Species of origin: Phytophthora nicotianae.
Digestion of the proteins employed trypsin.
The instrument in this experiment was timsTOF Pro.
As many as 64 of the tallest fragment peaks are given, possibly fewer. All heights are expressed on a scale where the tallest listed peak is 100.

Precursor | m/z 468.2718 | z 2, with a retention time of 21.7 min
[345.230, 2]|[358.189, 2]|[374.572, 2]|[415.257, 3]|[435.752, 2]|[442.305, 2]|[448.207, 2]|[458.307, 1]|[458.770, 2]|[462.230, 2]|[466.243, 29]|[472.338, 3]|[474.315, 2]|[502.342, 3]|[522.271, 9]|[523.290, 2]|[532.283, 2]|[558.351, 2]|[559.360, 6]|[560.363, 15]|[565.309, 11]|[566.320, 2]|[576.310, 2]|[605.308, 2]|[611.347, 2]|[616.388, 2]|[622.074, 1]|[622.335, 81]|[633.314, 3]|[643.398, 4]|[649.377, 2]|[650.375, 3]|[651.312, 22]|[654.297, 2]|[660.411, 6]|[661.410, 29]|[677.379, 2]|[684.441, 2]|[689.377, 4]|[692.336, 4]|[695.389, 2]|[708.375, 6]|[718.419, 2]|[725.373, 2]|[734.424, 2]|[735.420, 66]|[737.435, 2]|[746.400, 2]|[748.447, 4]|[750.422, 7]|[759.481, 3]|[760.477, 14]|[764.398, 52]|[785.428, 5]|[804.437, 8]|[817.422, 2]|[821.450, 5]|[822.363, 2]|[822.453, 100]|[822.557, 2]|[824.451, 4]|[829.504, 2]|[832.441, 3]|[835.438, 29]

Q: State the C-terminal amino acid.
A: Arginine (R)

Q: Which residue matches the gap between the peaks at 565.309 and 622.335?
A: The interval measures 57.026 and matches glycine (G), residue mass 57.021.

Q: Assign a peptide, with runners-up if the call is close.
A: ISLGVGAYR
Confidence: 0.99

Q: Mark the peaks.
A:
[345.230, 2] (?)|[358.189, 2] (?)|[374.572, 2] (?)|[415.257, 3] (?)|[435.752, 2] (?)|[442.305, 2] (?)|[448.207, 2] (?)|[458.307, 1] (?)|[458.770, 2] (?)|[462.230, 2] (?)|[466.243, 29] (y4)|[472.338, 3] (?)|[474.315, 2] (?)|[502.342, 3] (?)|[522.271, 9] (?)|[523.290, 2] (?)|[532.283, 2] (?)|[558.351, 2] (?)|[559.360, 6] (?)|[560.363, 15] (?)|[565.309, 11] (y5)|[566.320, 2] (?)|[576.310, 2] (?)|[605.308, 2] (y6-NH3)|[611.347, 2] (?)|[616.388, 2] (?)|[622.074, 1] (?)|[622.335, 81] (y6)|[633.314, 3] (?)|[643.398, 4] (?)|[649.377, 2] (?)|[650.375, 3] (?)|[651.312, 22] (?)|[654.297, 2] (?)|[660.411, 6] (?)|[661.410, 29] (?)|[677.379, 2] (?)|[684.441, 2] (?)|[689.377, 4] (?)|[692.336, 4] (?)|[695.389, 2] (?)|[708.375, 6] (?)|[718.419, 2] (?)|[725.373, 2] (?)|[734.424, 2] (?)|[735.420, 66] (y7)|[737.435, 2] (?)|[746.400, 2] (?)|[748.447, 4] (?)|[750.422, 7] (?)|[759.481, 3] (?)|[760.477, 14] (?)|[764.398, 52] (?)|[785.428, 5] (?)|[804.437, 8] (y8-H2O)|[817.422, 2] (?)|[821.450, 5] (?)|[822.363, 2] (?)|[822.453, 100] (y8)|[822.557, 2] (?)|[824.451, 4] (?)|[829.504, 2] (?)|[832.441, 3] (?)|[835.438, 29] (?)

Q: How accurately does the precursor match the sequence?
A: The computed m/z is 468.2691; the error is therefore +5.8 ppm.

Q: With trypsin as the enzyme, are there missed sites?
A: Missed cleavages: none.

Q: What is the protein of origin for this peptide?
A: Aspartate aminotransferase (L917_20305, W2K353), residues 50 to 58; number of other genes with the same peptide: 2.

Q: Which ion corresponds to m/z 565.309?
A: That peak, m/z 565.309, is y5: the last 5 residues (VGAYR), charge 1+.